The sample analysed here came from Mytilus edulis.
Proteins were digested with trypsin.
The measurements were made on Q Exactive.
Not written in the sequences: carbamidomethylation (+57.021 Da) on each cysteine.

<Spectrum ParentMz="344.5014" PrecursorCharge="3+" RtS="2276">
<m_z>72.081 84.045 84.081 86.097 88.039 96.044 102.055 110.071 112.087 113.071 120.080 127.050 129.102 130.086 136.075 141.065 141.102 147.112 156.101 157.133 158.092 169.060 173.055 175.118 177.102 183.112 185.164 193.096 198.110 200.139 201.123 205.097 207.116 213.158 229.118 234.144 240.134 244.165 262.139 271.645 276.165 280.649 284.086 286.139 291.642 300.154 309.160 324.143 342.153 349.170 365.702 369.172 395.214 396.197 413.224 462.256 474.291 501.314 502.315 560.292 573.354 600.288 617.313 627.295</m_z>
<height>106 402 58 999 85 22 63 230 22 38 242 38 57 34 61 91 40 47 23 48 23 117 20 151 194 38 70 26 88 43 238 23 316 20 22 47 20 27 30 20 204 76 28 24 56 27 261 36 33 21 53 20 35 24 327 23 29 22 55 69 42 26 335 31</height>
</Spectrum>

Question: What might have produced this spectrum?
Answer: EGDIGFHTR
ID confidence: 0.99

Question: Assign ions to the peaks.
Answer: 86.097 [immonium L/I], 84.045 [immonium E-H2O], 617.313 [y5], 413.224 [y3], 207.116 [y3++], 309.160 [y5++], 120.080 [immonium F], 201.123 [int(DI-CO)], 110.071 [immonium H], 276.165 [y2], 177.102 [int(GF-CO)], 175.118 [y1], 169.060 [b2-H2O], 198.110 [y3-H2O++], 88.039 [immonium D], 280.649 [y4++], 560.292 [y4], 102.055 [a1], 365.702 [y6++], 395.214 [y3-H2O], 342.153 [int(GFH)], 284.086 [b3-H2O], 300.154 [y5-H2O++], 600.288 [y5-NH3], 396.197 [y3-NH3], 286.139 [int(GDI)], 205.097 [int(GF)], 158.092 [y1-NH3], 112.087 [immonium R-NH3], 229.118 [int(DI)], 271.645 [y4-H2O++], 173.055 [int(GD)]

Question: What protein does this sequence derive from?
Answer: Cytochrome c oxidase subunit 3 (COIII, P41775), residues 66 to 74 (shared; other genes: 6).

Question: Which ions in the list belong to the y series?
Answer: y1, y2, y3, y4, y5 and y6.

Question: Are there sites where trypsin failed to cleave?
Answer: The peptide contains none.

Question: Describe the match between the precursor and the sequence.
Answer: Calculated m/z 344.5017 implies an error of -0.8 ppm.